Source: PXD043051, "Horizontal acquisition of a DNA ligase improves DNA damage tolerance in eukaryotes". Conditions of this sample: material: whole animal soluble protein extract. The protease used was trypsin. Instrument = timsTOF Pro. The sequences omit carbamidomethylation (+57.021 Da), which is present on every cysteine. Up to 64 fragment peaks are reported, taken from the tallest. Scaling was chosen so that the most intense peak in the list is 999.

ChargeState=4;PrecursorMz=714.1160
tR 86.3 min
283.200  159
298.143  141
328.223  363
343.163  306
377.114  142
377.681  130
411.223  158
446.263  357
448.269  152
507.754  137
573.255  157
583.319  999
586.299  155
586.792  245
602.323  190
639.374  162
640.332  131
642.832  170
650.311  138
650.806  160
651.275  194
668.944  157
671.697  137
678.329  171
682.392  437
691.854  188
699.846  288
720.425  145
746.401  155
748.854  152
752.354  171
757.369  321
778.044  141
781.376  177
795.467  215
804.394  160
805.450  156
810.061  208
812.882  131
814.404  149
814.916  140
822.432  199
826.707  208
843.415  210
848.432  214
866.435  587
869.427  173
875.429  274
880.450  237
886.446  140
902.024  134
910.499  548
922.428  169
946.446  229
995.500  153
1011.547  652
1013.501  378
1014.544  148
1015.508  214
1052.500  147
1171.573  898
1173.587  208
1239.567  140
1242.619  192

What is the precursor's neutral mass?
Take the m/z, subtract 1.00728, multiply what remains by 4, and you get 2852.435 Da.

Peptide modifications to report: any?
Negative.

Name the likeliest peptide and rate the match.
* TLLVVSHDQSFLDNICTDVIHLDAK, secure

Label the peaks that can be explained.
b3 = 328.223, int LDN = 343.163, int CTD = 377.114, y4 = 446.263, y5 = 583.319, y10 2+ = 586.299, y11 2+ = 642.832, y12 2+ = 699.846, y13-NH3 2+ = 748.854, y13 2+ = 757.369, y7 = 795.467, y23 3+ = 880.450, y8 = 910.499, y9 = 1011.547, y18 2+ = 1052.500, y10 = 1171.573

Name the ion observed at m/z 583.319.
Assignment for m/z 583.319: y5, i.e. the last 5 residues (HLDAK), charge 1+.